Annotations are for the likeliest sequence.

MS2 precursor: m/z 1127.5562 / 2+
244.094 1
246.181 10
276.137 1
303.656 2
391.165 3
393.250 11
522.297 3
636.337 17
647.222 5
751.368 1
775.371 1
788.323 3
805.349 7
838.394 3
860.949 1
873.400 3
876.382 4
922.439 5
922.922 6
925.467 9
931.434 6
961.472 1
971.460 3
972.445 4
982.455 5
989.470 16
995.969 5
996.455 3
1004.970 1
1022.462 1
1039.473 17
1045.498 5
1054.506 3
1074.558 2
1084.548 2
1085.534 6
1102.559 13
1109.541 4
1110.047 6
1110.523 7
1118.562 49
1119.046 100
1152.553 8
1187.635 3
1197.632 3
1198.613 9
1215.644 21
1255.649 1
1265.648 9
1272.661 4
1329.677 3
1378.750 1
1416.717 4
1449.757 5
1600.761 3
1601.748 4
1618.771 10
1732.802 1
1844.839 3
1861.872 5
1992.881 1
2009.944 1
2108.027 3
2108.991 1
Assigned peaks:
m/z 244.09: NE internal
m/z 246.18: y2
m/z 276.14: b2
m/z 391.17: NEF internal
m/z 393.25: y3
m/z 522.30: y4
m/z 636.34: y5
m/z 751.37: y6
m/z 788.32: b6-NH3
m/z 805.35: b6
m/z 838.39: y7
m/z 860.95: y16(2+)
m/z 876.38: b7
m/z 922.44: b17-H2O(2+)
m/z 922.92: b17-NH3(2+)
m/z 925.47: y17(2+)
m/z 931.43: b17(2+)
m/z 961.47: a8
m/z 971.46: b8-H2O
m/z 972.45: b8-NH3
m/z 982.46: y9
m/z 989.47: b8
m/z 995.97: b18-H2O(2+)
m/z 996.46: b18-NH3(2+)
m/z 1004.97: b18(2+)
m/z 1022.46: y10-NH3
m/z 1039.47: y10
m/z 1045.50: b19-H2O(2+)
m/z 1054.51: b19(2+)
m/z 1074.56: a9
m/z 1084.55: b9-H2O
m/z 1085.53: b9-NH3
m/z 1102.56: b9
m/z 1118.56: prec-H2O(2+)
m/z 1119.05: prec-NH3(2+)
m/z 1152.55: y11
m/z 1197.63: b10-H2O
m/z 1198.61: b10-NH3
m/z 1215.64: b10
m/z 1255.65: b11-NH3
m/z 1265.65: y12
m/z 1272.66: b11
m/z 1329.68: b12
m/z 1416.72: b13
m/z 1449.76: y14
m/z 1600.76: b15-H2O
m/z 1601.75: b15-NH3
m/z 1618.77: b15
m/z 1732.80: b16
m/z 1844.84: b17-NH3
m/z 1861.87: b17
m/z 2108.03: b19
m/z 2108.99: y19-NH3
Ranking:
* QFEERDAILLGGSSDNEFVK - secure
Modifications: none | Elemental formula: C98H152N26O35 | Calculated mass: 2253.0913 Da | Explained intensity: 92% | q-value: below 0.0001

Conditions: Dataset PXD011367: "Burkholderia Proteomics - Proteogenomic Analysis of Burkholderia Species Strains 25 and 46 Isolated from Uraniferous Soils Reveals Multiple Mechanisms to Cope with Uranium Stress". Sample species: Burkholderia sp. H5.7(2011). The sample: strain: SRS-46; genome: SAMN08567954; material: cells; treatment: untreated (no uranium); dose: 0 µM uranium; time: 1 day; medium: 4 M medium with 0.04% yeast extract. Digestion: trypsin. MS instrument: Q Exactive.